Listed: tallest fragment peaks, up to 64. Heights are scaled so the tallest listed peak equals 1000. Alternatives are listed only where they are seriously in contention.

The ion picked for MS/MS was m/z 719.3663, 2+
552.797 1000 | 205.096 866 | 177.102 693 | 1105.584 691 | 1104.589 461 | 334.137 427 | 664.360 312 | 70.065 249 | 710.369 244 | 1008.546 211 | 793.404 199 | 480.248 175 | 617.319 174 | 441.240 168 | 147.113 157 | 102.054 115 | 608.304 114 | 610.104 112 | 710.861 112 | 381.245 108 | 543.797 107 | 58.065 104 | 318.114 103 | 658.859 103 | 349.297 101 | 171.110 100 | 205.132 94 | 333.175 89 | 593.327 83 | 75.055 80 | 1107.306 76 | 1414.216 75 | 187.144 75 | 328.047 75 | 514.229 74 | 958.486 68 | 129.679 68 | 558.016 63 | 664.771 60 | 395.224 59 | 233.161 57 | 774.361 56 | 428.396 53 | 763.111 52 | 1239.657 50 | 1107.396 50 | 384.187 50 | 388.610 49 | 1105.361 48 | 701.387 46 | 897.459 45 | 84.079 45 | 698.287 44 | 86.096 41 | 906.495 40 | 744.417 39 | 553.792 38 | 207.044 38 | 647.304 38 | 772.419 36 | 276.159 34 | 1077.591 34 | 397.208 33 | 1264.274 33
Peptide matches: {"GFEPTLEALFGEK": "very strong, 99%"}
Mods: none
Chemical formula: C67H100N14O21
Calculated mass: 1436.7187 Da
Matched intensity: 64%
Bonds covered: 10 of 12
Annotation: 147.113 -> y1 +K, 276.159 -> y2 +E, 333.175 -> y3 +G, 480.248 -> y4 +F, 593.327 -> y5 +L, 664.360 -> y6 +A, 793.404 -> y7 +E, 397.208 -> y7++, 906.495 -> y8 +L, 1104.589 -> y10 +PT, 552.797 -> y10++, 617.319 -> y11++ +E, 205.096 -> b2 +GF, 334.137 -> b3 +E, 774.361 -> b7, 958.486 -> b9 +AL, 543.797 -> y10-H2O++, 608.304 -> y11-H2O++, 514.229 -> b5-H2O, 177.102 -> a2, 710.369 -> prec-H2O++, 710.861 -> prec-NH3++, 70.065 -> imm(P), 84.079 -> imm(K-NH3), 86.096 -> imm(L/I), 102.054 -> imm(E)

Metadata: The protein sample was treated with trypsin for digestion. Fragmentation = CID.